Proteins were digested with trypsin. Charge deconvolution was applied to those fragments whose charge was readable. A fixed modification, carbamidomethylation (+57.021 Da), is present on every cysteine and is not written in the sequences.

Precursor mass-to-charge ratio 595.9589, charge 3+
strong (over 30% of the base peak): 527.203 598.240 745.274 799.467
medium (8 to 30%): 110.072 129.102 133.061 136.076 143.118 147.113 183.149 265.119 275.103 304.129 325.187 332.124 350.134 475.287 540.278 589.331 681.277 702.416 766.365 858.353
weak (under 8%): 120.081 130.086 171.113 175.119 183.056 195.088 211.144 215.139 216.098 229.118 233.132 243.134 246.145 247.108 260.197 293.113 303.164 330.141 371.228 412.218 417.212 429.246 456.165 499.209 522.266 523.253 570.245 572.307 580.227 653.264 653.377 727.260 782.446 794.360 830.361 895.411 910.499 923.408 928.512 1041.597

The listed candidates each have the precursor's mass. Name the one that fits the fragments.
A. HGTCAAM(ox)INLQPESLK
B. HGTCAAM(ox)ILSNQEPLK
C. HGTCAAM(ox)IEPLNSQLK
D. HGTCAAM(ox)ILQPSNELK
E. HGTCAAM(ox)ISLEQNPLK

C - HGTCAAM(ox)IEPLNSQLK. Matches among the b and y ions: 10 for A, 10 for B, 14 for C, 10 for D and 10 for E.

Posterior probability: 99%
Ions assigned: 110.072: Imm-H; 129.102: y1-H2O+; 130.086: y1-NH3+; 147.113: y1+; 183.149: int PL-CO; 195.088: b2+; 211.144: int PL; 215.139: int IE-CO; 216.098: int SQ; 243.134: int IE; 260.197: y2+; 325.187: int PLN; 330.141: int NSQ; 371.228: y3-NH3+; 412.218: int PLNS; 456.165: b4+; 475.287: y4+; 499.209: a5+; 527.203: b5+; 540.278: int PLNSQ; 570.245: a6+; 572.307: y5-NH3+; 580.227: b6-H2O+; 589.331: y5+; 598.240: b6+; 681.277: b7-CH4SO+; 702.416: y6+; 727.260: b7-H2O+; 745.274: b7+; 782.446: y7-NH3+; 794.360: b8-CH4SO+; 799.467: y7+; 830.361: a8+; 858.353: b8+; 910.499: y8-H2O+; 923.408: b9-CH4SO+; 928.512: y8+; 1041.597: y9+